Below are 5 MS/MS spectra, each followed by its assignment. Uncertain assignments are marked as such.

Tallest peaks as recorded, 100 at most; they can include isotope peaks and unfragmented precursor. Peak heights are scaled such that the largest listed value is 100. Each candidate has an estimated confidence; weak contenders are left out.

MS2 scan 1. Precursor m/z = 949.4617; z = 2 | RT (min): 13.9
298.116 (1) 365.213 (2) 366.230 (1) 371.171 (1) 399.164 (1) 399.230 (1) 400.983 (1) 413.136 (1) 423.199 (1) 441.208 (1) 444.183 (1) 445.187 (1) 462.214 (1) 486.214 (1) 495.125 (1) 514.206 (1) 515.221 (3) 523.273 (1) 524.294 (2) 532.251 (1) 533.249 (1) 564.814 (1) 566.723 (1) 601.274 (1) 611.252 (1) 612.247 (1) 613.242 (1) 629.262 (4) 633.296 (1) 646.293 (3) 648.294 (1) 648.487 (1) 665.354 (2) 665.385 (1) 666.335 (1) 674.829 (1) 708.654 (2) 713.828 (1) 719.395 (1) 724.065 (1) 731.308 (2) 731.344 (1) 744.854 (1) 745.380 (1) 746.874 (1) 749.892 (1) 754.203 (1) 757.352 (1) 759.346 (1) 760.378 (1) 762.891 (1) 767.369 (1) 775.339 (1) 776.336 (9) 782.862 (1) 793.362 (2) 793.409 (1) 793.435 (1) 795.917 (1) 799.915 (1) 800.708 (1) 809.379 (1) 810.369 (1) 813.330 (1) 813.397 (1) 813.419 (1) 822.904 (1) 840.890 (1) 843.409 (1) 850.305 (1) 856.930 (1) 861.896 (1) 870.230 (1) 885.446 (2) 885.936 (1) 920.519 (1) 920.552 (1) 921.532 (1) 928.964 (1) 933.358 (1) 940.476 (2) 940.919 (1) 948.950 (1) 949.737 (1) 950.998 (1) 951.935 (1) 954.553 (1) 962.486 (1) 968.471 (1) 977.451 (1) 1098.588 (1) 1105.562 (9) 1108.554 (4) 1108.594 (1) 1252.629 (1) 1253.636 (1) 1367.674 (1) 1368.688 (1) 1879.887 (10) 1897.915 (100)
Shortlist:
* QGAGFANFPSQQAASAFAK	good
Precursor error: -1.6 ppm
Matched intensity: 64%
Measured neutral mass: 1896.909 Da
Ion assignments: 365.213 y(3) | 441.208 internal-PSQQ | 444.183 b(5)-NH3 | 515.221 b(6)-NH3 | 532.251 b(6) | 629.262 b(7)-NH3 | 646.293 b(7) | 665.354 y(7) | 674.829 y(13)-H2O++ | 775.339 b(8)-H2O | 776.336 b(8)-NH3 | 793.362 b(8) | 793.409 y(8) | 856.930 y(17)++ | 885.446 y(18)++ | 940.476 precursor-H2O++ | 977.451 b(10) | 1105.562 y(11) | 1252.629 y(12) | 1253.636 y(12) isotope | 1897.915 precursor

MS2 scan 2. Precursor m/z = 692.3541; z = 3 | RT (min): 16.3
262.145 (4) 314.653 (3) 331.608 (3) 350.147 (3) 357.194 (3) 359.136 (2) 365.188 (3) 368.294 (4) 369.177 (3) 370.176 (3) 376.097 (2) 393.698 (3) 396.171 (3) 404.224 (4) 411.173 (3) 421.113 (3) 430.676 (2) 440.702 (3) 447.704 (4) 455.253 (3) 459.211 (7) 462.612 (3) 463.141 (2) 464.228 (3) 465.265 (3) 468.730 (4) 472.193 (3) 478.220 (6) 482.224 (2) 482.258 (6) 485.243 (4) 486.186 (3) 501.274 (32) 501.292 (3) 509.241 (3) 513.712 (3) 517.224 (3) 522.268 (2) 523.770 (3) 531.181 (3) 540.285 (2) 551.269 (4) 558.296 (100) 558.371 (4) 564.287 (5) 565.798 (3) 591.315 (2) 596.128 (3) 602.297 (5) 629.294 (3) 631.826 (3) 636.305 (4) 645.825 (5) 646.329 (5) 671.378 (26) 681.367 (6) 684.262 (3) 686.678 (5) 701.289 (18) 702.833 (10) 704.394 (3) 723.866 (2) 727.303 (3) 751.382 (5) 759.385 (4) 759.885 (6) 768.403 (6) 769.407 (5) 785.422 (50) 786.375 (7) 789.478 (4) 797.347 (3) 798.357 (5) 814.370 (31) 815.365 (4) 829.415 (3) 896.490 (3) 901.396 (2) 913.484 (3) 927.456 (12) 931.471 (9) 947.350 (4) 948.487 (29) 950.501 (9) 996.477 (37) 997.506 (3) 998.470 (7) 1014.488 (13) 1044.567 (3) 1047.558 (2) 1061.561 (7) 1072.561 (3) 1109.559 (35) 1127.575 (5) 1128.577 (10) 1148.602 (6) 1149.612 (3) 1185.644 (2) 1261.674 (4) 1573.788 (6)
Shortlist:
* (fo)-ANM(ox)PDKIISLYNIGPAASR	tentative
* (fo)-ANMP(ox)DKIISLYNIGPAASR	speculative
Measured neutral mass: 2074.040 Da
Ion assignments for the first candidate: 262.145 y(2) | 359.136 internal-NM(ox)P | 404.224 y(4) | 464.228 b(8)++ | 501.274 y(5) | 540.285 y(6)-H2O | 558.296 y(6) | 564.287 b(10)++ | 565.798 y(11)-H2O++ | 645.825 b(11)++ | 646.329 b(11)++ isotope | 671.378 y(7) | 684.262 b(6)-NH3 | 686.678 precursor-NH3+++ | 701.289 b(6) | 702.833 b(12)++ | 759.385 b(13)++ | 759.885 b(13)++ isotope | 768.403 y(8)-NH3 | 769.407 y(8)-NH3 isotope | 785.422 y(8) | 786.375 a(7) | 797.347 b(7)-NH3 | 814.370 b(7) | 927.456 b(8) | 931.471 y(9)-NH3 | 948.487 y(9) | 996.477 b(9)-H2O | 1014.488 b(9) | 1061.561 y(10) | 1109.559 b(10)-H2O | 1127.575 b(10) | 1148.602 y(11) | 1149.612 y(11) isotope | 1261.674 y(12)

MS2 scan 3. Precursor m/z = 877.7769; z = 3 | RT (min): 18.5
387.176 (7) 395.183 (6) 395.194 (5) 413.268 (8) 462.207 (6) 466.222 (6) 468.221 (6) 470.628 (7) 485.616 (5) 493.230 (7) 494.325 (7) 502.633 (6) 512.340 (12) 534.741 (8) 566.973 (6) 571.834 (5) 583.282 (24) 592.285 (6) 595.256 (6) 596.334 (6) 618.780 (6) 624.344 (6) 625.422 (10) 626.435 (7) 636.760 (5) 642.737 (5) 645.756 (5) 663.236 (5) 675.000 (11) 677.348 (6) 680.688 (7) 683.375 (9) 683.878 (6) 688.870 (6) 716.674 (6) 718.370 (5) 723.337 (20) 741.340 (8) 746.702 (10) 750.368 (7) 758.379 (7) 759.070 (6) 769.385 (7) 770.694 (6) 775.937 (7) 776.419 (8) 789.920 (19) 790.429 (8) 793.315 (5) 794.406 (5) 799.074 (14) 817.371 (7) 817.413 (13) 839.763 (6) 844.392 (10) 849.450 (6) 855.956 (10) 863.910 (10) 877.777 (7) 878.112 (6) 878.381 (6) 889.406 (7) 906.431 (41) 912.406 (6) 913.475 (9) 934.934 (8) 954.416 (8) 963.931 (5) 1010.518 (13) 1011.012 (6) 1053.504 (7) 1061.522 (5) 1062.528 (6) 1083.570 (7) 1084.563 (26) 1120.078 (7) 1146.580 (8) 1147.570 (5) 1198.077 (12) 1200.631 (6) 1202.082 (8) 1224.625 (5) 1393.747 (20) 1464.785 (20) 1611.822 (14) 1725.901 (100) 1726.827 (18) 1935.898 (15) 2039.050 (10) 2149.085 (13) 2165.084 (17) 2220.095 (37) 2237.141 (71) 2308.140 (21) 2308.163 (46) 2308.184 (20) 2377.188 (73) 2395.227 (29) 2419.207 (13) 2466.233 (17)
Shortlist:
* VLLSVLGNHQGAGFANFPSQQAASAF	firm
Precursor error: -5.8 ppm
Matched intensity: 50%
Measured neutral mass: 2630.309 Da
Ion assignments: 395.194 y(4) | 413.268 b(4) | 466.222 y(5) | 494.325 b(5)-H2O | 512.340 b(5) | 583.282 internal-PSQQAA | 625.422 b(6) | 688.870 b(14)-NH3++ | 789.920 b(16)++ | 790.429 b(16)++ isotope | 877.777 precursor+++ | 878.112 precursor+++ isotope | 889.406 y(9)-NH3 | 906.431 y(9) | 1010.518 b(20)-H2O++ | 1011.012 b(20)-H2O++ isotope | 1053.504 y(10) | 1083.570 b(21)++ | 1224.625 b(25)-H2O++ | 1393.747 b(14) | 1464.785 b(15) | 1725.901 b(17) | 2149.085 b(21)-NH3 | 2220.095 b(22)-NH3 | 2237.141 b(22) | 2308.184 b(23) | 2377.188 b(24)-H2O | 2395.227 b(24) | 2419.207 y(24) | 2466.233 b(25)

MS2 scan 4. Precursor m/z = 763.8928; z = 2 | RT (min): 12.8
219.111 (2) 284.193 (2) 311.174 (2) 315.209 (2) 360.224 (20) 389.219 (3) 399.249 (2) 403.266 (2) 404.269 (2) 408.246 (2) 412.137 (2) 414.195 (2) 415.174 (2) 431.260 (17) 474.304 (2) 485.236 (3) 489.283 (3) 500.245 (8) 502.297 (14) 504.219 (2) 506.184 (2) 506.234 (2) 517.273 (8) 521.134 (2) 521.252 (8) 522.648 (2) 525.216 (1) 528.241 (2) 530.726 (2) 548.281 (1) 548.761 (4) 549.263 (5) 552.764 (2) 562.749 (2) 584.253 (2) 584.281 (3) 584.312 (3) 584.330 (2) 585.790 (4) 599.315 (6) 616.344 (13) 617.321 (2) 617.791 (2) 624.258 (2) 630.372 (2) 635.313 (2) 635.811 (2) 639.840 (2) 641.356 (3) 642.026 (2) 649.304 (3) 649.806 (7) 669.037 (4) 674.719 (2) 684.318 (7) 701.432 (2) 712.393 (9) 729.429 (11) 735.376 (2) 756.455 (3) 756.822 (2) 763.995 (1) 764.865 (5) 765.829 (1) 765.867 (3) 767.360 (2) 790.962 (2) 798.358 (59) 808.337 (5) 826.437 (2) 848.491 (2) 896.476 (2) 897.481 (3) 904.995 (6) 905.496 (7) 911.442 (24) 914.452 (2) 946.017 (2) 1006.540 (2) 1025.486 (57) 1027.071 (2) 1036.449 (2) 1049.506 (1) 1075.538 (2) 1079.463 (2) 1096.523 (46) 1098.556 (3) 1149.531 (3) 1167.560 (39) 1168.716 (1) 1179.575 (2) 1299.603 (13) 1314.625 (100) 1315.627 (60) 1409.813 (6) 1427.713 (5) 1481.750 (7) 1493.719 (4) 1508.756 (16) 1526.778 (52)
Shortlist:
* VIFAANINYDTGTK	firm
Precursor error: -4.3 ppm
Matched intensity: 73%
Measured neutral mass: 1525.771 Da
Ion assignments: 219.111 internal-FA | 360.224 b(3) | 403.266 a(4) | 431.260 b(4) | 474.304 a(5) | 502.297 b(5) | 504.219 y(5)-NH3 | 521.252 y(5) | 548.761 y(10)++ | 549.263 y(10)++ isotope | 584.281 y(11)++ | 599.315 b(6)-NH3 | 616.344 b(6) | 649.304 y(12)-NH3++ | 684.318 y(6) | 701.432 a(7) | 712.393 b(7)-NH3 | 729.429 b(7) | 798.358 y(7) | 826.437 b(8)-NH3 | 911.442 y(8) | 1006.540 b(9) | 1025.486 y(9) | 1096.523 y(10) | 1149.531 y(11)-H2O | 1167.560 y(11) | 1314.625 y(12) | 1315.627 y(12) isotope | 1427.713 y(13) | 1526.778 precursor

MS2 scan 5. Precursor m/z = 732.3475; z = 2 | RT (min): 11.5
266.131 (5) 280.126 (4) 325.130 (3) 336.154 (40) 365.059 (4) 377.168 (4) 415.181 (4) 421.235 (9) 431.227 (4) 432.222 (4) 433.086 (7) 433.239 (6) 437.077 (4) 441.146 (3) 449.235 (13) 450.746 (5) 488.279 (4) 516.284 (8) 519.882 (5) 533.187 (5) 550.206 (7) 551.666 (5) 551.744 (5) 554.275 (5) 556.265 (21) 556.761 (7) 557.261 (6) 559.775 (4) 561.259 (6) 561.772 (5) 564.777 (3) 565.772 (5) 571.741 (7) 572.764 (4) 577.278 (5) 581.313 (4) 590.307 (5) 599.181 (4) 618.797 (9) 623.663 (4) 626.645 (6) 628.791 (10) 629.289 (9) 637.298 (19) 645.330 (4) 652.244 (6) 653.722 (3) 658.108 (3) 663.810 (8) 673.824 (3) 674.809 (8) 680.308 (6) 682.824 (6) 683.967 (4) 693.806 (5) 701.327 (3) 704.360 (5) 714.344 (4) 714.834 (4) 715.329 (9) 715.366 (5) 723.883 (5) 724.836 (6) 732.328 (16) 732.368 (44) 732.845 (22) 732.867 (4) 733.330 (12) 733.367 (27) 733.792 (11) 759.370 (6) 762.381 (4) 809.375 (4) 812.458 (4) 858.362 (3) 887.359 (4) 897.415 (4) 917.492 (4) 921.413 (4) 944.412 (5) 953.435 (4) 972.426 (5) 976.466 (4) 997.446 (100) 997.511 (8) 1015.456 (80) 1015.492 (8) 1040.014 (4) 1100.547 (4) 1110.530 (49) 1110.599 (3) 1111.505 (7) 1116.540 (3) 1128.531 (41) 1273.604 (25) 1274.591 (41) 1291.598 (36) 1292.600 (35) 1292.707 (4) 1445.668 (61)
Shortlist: no peptide assigned
Measured neutral mass: 1462.680 Da

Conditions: Digestion protease: trypsin. Note that the data were acquired on timsTOF Pro with CID fragmentation.